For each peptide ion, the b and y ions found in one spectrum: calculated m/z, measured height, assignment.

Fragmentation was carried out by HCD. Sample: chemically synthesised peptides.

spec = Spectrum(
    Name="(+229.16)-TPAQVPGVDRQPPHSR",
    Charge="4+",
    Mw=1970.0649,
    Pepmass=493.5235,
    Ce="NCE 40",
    mass=[175.1190, 262.1510, 293.1632, 297.1613, 331.2179, 399.2099, 415.8864, 439.2412, 496.2627, 496.7547, 499.3078, 546.2889, 574.7996, 593.3154, 623.3260, 627.3663, 672.8602, 721.3740, 726.4348],
    int=[42, 6, 2, 6, 67, 6, 8, 33, 12, 5, 82, 5, 39, 43, 100, 92, 7, 11, 4],
    label=["y1", "y2", "y7+++", "y5++", "b1", "y3", "y11+++", "y7++", "y4", "y8++", "b3", "y9++", "y10++", "y5", "y11++", "b4", "y12++", "y6", "b5"]
)

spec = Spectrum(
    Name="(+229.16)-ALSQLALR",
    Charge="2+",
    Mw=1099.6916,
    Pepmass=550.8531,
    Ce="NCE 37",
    mass=[175.1190, 288.2030, 301.2073, 359.2401, 414.2914, 472.3242, 501.3234, 600.3828, 629.3820, 687.4148, 742.4661, 800.4988, 813.5032, 926.5872],
    int=[100, 6, 37, 7, 23, 6, 20, 7, 97, 23, 63, 32, 77, 21],
    label=["y1", "y2", "b1", "y3", "b2", "y4", "b3", "y5", "b4", "y6", "b5", "y7", "b6", "b7"]
)

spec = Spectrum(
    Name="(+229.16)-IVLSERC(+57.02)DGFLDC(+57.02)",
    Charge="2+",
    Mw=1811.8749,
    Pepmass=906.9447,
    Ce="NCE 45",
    mass=[179.0485, 294.0754, 343.2543, 407.1595, 442.3227, 464.2949, 555.4067, 601.8237, 630.3344, 642.4388, 771.4814, 1042.4081],
    int=[34, 26, 100, 3, 77, 5, 47, 12, 3, 23, 14, 2],
    label=["y1", "y2", "b1", "y3", "b2", "b6++", "b3", "b8++", "b9++", "b4", "b5", "y8"]
)

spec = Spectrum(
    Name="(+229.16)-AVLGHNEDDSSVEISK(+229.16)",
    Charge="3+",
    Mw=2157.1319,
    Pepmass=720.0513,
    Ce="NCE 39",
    mass=[301.2073, 354.2237, 376.2757, 400.2757, 411.2452, 463.3078, 475.7665, 513.3598, 533.2800, 570.3813, 576.3918, 590.7935, 634.3094, 677.8254, 705.4344, 707.4402, 791.8810, 804.5028, 821.4831, 891.5349, 950.5257, 978.5669, 1093.5939, 1180.5796, 1208.6207, 1337.6633],
    int=[19, 47, 32, 34, 59, 86, 29, 31, 33, 100, 47, 51, 16, 4, 57, 25, 3, 19, 3, 14, 2, 8, 3, 2, 4, 2],
    label=["b1", "b5++", "y1", "b2", "b6++", "y2", "b7++", "b3", "b8++", "b4", "y3", "b9++", "b10++", "b11++", "y4", "b5", "b13++", "y5", "b6", "y6", "b7", "y7", "y8", "b9", "y9", "y10"]
)

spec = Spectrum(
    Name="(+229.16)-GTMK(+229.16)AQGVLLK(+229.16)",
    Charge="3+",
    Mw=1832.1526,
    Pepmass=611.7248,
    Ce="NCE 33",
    mass=[287.1917, 376.2757, 388.2393, 438.7725, 474.2910, 489.3598, 538.3204, 566.8311, 602.4438, 616.3653, 657.9473, 672.9073, 701.5123, 723.4675, 729.4493, 758.5338, 773.9914, 886.5923, 957.6295, 1075.6334, 1231.7233, 1344.8074],
    int=[10, 66, 11, 29, 31, 39, 74, 51, 50, 100, 9, 63, 13, 9, 32, 36, 12, 10, 8, 5, 4, 4],
    label=["b1", "y1", "b2", "b4++", "b5++", "y2", "b6++", "b7++", "y3", "b8++", "y8++", "b9++", "y4", "y9++", "b10++", "y5", "y10++", "y6", "y7", "b6", "b8", "b9"]
)

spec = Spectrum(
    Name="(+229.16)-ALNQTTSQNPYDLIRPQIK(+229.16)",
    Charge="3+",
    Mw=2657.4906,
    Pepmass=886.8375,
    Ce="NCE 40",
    mass=[301.2073, 357.7392, 376.2757, 414.2914, 489.3598, 492.3318, 528.3343, 548.8738, 617.4184, 656.3929, 714.4711, 736.4454, 757.4406, 793.4668, 858.4882, 870.5723, 945.5203, 951.5359, 1002.0598, 1073.5789, 1187.6218, 1471.8834, 1585.9264],
    int=[100, 4, 87, 44, 29, 5, 37, 47, 9, 36, 80, 20, 26, 7, 15, 11, 15, 8, 7, 12, 19, 23, 11],
    label=["b1", "y4++", "y1", "b2", "y2", "y6++", "b3", "y7++", "y3", "b4", "y4", "y10++", "b5", "y11++", "b6", "y5", "b7", "y14++", "y15++", "b8", "b9", "y10", "y11"]
)

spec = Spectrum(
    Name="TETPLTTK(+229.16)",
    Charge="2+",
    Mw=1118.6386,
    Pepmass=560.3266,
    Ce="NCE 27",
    mass=[231.0975, 332.1452, 346.2312, 376.2757, 394.7576, 445.2814, 477.3234, 578.3711, 643.3297, 691.4551, 788.5079, 889.5556],
    int=[26, 19, 1, 10, 100, 50, 18, 32, 2, 7, 41, 5],
    label=["b2", "b3", "y4++", "y1", "y5++", "y6++", "y2", "y3", "b6", "y4", "y5", "y6"]
)